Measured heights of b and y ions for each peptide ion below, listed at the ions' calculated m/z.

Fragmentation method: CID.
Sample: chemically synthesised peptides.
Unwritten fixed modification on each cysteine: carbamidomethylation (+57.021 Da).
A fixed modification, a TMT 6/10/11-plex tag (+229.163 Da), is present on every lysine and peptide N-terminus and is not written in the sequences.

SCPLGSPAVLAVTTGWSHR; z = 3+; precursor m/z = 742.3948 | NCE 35
* 312.178 (4) [y2]
* 317.202 (4) [b1]
* 399.210 (15) [y3]
* 422.707 (4) [y7^2+]
* 472.241 (13) [y8^2+]
* 477.233 (25) [b2]
* 507.759 (8) [y9^2+]
* 564.301 (12) [y10^2+]
* 574.286 (5) [b3]
* 585.289 (30) [y4]
* 613.836 (10) [y11^2+]
* 642.311 (100) [y5]
* 649.354 (7) [y12^2+]
* 687.370 (44) [b4]
* 697.881 (31) [y13^2+]
* 743.358 (1) [y6]
* 744.391 (6) [b5]
* 769.907 (8) [y15^2+]
* 826.449 (9) [y16^2+]
* 831.423 (65) [b6]
* 844.406 (91) [y7]
* 874.976 (10) [y17^2+]
* 928.476 (4) [b7]
* 943.474 (62) [y8]
* 954.991 (5) [y18^2+]
* 999.513 (40) [b8]
* 1014.512 (50) [y9]
* 1026.033 (9) [b18^2+]
* 1098.582 (29) [b9]
* 1127.596 (21) [y10]
* 1211.666 (9) [b10]
* 1226.664 (3) [y11]
* 1282.703 (7) [b11]
* 1297.701 (2) [y12]
* 1381.771 (4) [b12]
* 1394.754 (2) [y13]

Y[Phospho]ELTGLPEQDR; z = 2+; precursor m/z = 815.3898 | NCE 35
* 290.146 (2) [y2]
* 418.204 (16) [y3]
* 458.230 (5) [y8^2+]
* 473.200 (9) [b1]
* 547.247 (2) [y4]
* 602.242 (20) [b2]
* 644.300 (97) [y5]
* 715.327 (17) [b3]
* 757.384 (36) [y6]
* 873.396 (19) [b5]
* 915.453 (21) [y8]
* 986.480 (100) [b6]
* 1028.537 (17) [y9]
* 1083.532 (1) [b7]
* 1157.580 (10) [y10]
* 1212.575 (17) [b8]
* 1340.634 (3) [b9]
* 1455.661 (26) [b10]

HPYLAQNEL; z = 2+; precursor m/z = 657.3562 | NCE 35
* 367.229 (11) [b1]
* 370.718 (1) [b4^2+]
* 375.187 (3) [y3]
* 406.237 (2) [b5^2+]
* 470.266 (9) [b6^2+]
* 503.246 (3) [y4]
* 527.288 (20) [b7^2+]
* 574.283 (5) [y5]
* 591.809 (100) [b8^2+]
* 627.345 (11) [b3]
* 687.367 (4) [y6]
* 740.429 (15) [b4]
* 811.466 (13) [b5]
* 939.525 (13) [b6]
* 947.483 (10) [y8]
* 1053.568 (2) [b7]

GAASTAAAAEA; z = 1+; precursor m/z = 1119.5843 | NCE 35
* 358.229 (16) [b2]
* 429.266 (23) [b3]
* 503.246 (1) [y6]
* 516.298 (21) [b4]
* 617.346 (41) [b5]
* 688.383 (62) [b6]
* 691.326 (2) [y8]
* 759.420 (100) [b7]
* 762.363 (12) [y9]
* 830.457 (91) [b8]
* 833.400 (5) [y10]
* 901.494 (54) [b9]
* 1030.537 (36) [b10]

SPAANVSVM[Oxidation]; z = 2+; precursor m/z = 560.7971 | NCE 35
* 166.053 (25) [y1]
* 265.122 (20) [y2]
* 317.202 (8) [b1]
* 352.154 (29) [y3]
* 414.255 (3) [b2]
* 451.222 (9) [y4]
* 485.292 (11) [b3]
* 556.329 (3) [b4]
* 636.302 (3) [y6]
* 670.372 (9) [b5]
* 707.339 (2) [y7]
* 769.441 (52) [b6]
* 804.392 (6) [y8]
* 856.473 (31) [b7]
* 955.541 (100) [b8]

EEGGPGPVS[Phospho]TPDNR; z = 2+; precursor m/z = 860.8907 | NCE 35
* 289.162 (74) [y2]
* 359.213 (20) [b1]
* 404.189 (11) [y3]
* 434.682 (2) [y7^2+]
* 483.208 (5) [y8^2+]
* 488.255 (33) [b2]
* 501.242 (35) [y4]
* 545.277 (25) [b3]
* 588.756 (13) [y11^2+]
* 602.289 (100) [y5]
* 617.267 (13) [y12^2+]
* 681.788 (9) [y13^2+]
* 699.351 (18) [b5]
* 756.373 (38) [b6]
* 769.288 (30) [y6]
* 853.425 (6) [b7]
* 868.356 (8) [y7]
* 952.494 (33) [b8]
* 965.409 (14) [y8]
* 1022.430 (34) [y9]
* 1119.483 (30) [y10]
* 1176.505 (7) [y11]
* 1220.540 (3) [b10]
* 1233.526 (17) [y12]
* 1317.593 (4) [b11]
* 1362.569 (7) [y13]
* 1432.620 (42) [b12]
* 1546.662 (16) [b13]

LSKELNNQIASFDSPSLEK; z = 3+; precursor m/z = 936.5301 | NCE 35
* 376.276 (50) [y1]
* 505.318 (25) [y2]
* 572.361 (38) [b6^2+]
* 618.402 (12) [y3]
* 629.382 (25) [b7^2+]
* 693.411 (75) [b8^2+]
* 705.434 (12) [y4]
* 749.953 (88) [b9^2+]
* 785.472 (75) [b10^2+]
* 787.544 (12) [b3]
* 802.487 (62) [y5]
* 828.988 (50) [b11^2+]
* 889.519 (75) [y6]
* 902.522 (38) [b12^2+]
* 916.587 (50) [b4]
* 960.036 (100) [b13^2+]
* 1003.552 (62) [b14^2+]
* 1004.546 (50) [y7]
* 1011.023 (25) [y16^2+]
* 1029.671 (12) [b5]
* 1143.714 (25) [b6]
* 1151.615 (38) [y8]
* 1152.136 (25) [b17^2+]
* 1216.657 (25) [b18^2+]
* 1238.647 (50) [y9]
* 1309.684 (38) [y10]

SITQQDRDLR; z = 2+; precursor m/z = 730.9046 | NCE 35
* 288.203 (59) [y2]
* 317.202 (1) [b1]
* 403.230 (9) [y3]
* 430.286 (2) [b2]
* 531.334 (2) [b3]
* 559.331 (16) [y4]
* 587.307 (7) [b8^2+]
* 643.849 (12) [b9^2+]
* 659.393 (2) [b4]
* 787.451 (2) [b5]
* 902.478 (36) [b6]
* 1031.523 (1) [y8]
* 1058.579 (3) [b7]
* 1173.606 (100) [b8]
* 1286.690 (5) [b9]

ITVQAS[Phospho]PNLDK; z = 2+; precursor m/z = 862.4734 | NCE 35
* 343.254 (9) [b1]
* 376.276 (39) [y1]
* 444.302 (7) [b2]
* 491.303 (6) [y2]
* 543.370 (13) [b3]
* 604.387 (4) [y3]
* 671.429 (16) [b4]
* 691.350 (2) [y10^2+]
* 718.430 (4) [y4]
* 742.466 (11) [b5]
* 815.482 (100) [y5]
* 909.464 (2) [b6]
* 982.481 (4) [y6]
* 1053.518 (5) [y7]
* 1120.560 (3) [b8]
* 1233.644 (5) [b9]
* 1280.645 (2) [y9]
* 1348.671 (15) [b10]
* 1381.693 (6) [y10]

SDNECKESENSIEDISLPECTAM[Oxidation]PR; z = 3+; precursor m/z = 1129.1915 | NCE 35
* 376.165 (5) [y6^2+]
* 432.229 (11) [b2]
* 489.213 (1) [y8^2+]
* 545.755 (1) [y9^2+]
* 546.272 (1) [b3]
* 591.292 (1) [y5]
* 596.805 (2) [b6^2+]
* 661.327 (7) [b7^2+]
* 675.315 (6) [b4]
* 704.843 (3) [b8^2+]
* 751.323 (8) [y6]
* 769.364 (9) [b9^2+]
* 826.385 (11) [b10^2+]
* 835.345 (2) [b5]
* 869.901 (15) [b11^2+]
* 880.365 (2) [y7]
* 926.443 (18) [b12^2+]
* 977.418 (68) [y8]
* 989.448 (1) [y17^2+]
* 990.965 (32) [b13^2+]
* 1032.964 (7) [y18^2+]
* 1048.478 (100) [b14^2+]
* 1090.502 (16) [y9]
* 1097.486 (78) [y19^2+]
* 1105.020 (45) [b15^2+]
* 1148.536 (25) [b16^2+]
* 1177.534 (23) [y10]
* 1192.603 (2) [b6]
* 1205.078 (59) [b17^2+]
* 1276.115 (2) [y20^2+]
* 1290.618 (29) [y11]
* 1318.126 (9) [b19^2+]
* 1321.646 (3) [b7]
* 1356.130 (7) [y21^2+]
* 1398.141 (3) [b20^2+]
* 1405.645 (13) [y12]
* 1408.678 (1) [b8]
* 1448.665 (2) [b21^2+]
* 1477.673 (23) [y23^2+]
* 1484.184 (2) [b22^2+]
* 1534.688 (10) [y13]
* 1537.720 (3) [b9]
* 1557.701 (11) [b23^2+]
* 1606.228 (6) [b24^2+]
* 1647.772 (2) [y14]
* 1734.804 (1) [y15]
* 1848.847 (3) [y16]
* 1977.889 (2) [y17]

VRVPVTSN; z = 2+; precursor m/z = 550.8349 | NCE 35
* 220.093 (16) [y2]
* 321.140 (14) [y3]
* 329.239 (10) [b1]
* 341.234 (7) [b4^2+]
* 390.768 (34) [b5^2+]
* 420.209 (13) [y4]
* 441.292 (44) [b6^2+]
* 484.808 (91) [b7^2+]
* 485.340 (100) [b2]
* 517.262 (36) [y5]
* 584.408 (30) [b3]
* 616.330 (12) [y6]
* 681.461 (2) [b4]
* 772.431 (11) [y7]
* 780.529 (38) [b5]
* 881.577 (34) [b6]
* 968.609 (14) [b7]